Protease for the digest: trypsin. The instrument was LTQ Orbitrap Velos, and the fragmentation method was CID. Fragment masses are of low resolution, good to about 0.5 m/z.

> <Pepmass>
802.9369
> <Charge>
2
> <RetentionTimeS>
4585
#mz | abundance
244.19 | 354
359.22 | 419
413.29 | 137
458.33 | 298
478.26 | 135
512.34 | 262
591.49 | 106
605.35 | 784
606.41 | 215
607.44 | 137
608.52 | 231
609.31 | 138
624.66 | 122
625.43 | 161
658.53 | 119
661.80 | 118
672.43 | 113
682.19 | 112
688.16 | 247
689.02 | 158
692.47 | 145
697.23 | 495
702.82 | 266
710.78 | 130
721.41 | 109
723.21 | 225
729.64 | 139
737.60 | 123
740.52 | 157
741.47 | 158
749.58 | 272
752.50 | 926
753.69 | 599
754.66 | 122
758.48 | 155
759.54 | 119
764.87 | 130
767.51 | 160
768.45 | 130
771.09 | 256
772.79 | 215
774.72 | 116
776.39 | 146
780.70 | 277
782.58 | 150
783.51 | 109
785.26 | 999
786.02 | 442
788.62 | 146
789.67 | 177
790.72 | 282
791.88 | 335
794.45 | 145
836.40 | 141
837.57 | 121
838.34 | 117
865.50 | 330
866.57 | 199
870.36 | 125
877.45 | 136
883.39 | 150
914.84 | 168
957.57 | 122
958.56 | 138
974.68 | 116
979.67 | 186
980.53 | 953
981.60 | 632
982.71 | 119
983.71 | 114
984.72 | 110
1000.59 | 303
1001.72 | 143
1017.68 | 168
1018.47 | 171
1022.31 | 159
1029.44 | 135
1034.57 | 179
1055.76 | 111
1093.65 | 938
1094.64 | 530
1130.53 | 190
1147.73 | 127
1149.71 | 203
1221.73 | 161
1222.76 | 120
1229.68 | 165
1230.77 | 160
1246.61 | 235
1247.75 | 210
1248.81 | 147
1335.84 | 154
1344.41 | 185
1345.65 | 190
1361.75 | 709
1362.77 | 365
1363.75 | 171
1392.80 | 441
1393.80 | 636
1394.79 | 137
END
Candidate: VIGNQLDLFFVDPK
How sure: confident
Theoretical neutral mass: 1603.8610 Da | Error: -1.1 ppm | Bonds covered: 11 of 13 | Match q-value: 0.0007 | Measured neutral mass: 1603.859 Da | Order not shown by the fragments: V1-I2, P13-K14
Fragment matches: 244.19 (y2) | 359.22 (y3) | 458.33 (y4) | 512.34 (b5) | 605.35 (y5) | 606.41 (y5 13C) | 625.43 (b6) | 697.23 (y12²⁺) | 740.52 (b7) | 752.50 (y6) | 865.50 (y7) | 866.57 (y7 13C) | 980.53 (y8) | 981.60 (y8 13C) | 1000.59 (b9) | 1001.72 (b9 13C) | 1093.65 (y9) | 1094.64 (y9 13C) | 1147.73 (b10) | 1221.73 (y10) | 1222.76 (y10 13C) | 1229.68 (b11-NH3) | 1230.77 (b11-NH3 13C) | 1335.84 (y11) | 1361.75 (b12) | 1362.77 (b12 13C) | 1392.80 (y12)